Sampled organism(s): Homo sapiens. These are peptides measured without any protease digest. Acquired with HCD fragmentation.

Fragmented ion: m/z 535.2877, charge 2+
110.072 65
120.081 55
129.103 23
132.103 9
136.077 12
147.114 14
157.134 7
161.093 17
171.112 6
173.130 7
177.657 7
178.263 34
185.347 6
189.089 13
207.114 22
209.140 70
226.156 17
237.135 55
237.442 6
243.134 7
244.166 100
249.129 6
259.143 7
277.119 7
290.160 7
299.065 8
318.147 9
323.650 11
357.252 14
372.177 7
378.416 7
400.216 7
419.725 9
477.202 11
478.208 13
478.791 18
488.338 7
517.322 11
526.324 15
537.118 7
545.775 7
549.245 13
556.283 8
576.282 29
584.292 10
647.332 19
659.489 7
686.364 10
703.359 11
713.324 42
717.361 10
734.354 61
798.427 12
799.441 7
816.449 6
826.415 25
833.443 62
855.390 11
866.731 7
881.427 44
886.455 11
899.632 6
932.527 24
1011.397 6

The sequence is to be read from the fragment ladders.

A neutral mass of 1068.561 Da follows from the precursor at m/z 535.2877 with charge 2+.

The y ions, taken from the C-terminus, build up from water plus a proton (19.018):
y1 147.114: +128.096 = K
y2 244.166: +97.052 = P
y3 357.252: +113.086 = L/I
y 833.443: +476.191 = a stretch that the mass alone does not identify
y 932.527: +99.084 = V
The gap from the last y ion to the whole peptide (MH+) is 137.04, which corresponds to H

b series read N-terminus first; origin at a proton (1.007):
b2 237.135: +236.128 = a mass that would fit H + V
b 584.292: +347.157 = a stretch that the mass alone does not identify
b 713.324: +129.032 = E
b 826.415: +113.091 = L/I
Subtracting water and the last b ion from MH+: 225.14 = a mass that would fit K + P

Combined: HV{347.157}ELPK. These steps give only the mass of each gap. L = Leu or Ile.

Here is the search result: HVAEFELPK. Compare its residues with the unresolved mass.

- AEF: calculated 347.148, observed 347.157
Calculated mass 1068.560 Da; observed 1068.561 Da.

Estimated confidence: almost certain, 99%
Explained peaks: 110.07 H immonium, 120.08 F immonium, 129.10 y1-H2O, 147.11 y1, 171.11 int. VA, 209.14 a2, 226.16 y2-H2O, 237.14 b2, 243.13 int. EL, 244.17 y2, 277.12 int. EF, 290.16 b3-H2O, 357.25 y3, 477.20 int. AEFE, 584.29 b5, 713.32 b6, 826.42 b7, 833.44 y7, 932.53 y8